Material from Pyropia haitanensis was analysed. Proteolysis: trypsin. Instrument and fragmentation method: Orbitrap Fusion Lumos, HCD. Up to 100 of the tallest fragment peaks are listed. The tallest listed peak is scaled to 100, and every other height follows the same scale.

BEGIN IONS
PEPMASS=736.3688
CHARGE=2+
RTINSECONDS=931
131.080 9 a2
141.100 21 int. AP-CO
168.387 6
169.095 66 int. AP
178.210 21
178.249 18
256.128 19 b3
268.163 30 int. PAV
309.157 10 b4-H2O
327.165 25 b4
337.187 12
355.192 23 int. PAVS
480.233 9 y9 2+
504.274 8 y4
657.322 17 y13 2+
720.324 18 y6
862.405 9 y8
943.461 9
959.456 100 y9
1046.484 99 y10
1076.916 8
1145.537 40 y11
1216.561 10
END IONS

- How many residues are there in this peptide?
  Number of residues: 15.

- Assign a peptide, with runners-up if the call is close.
  SAPAVSPAASEVEEK - 0.99

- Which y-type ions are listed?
  y4, y6, y8, y9, y10, y11 and y13.

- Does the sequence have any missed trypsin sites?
  No site was missed.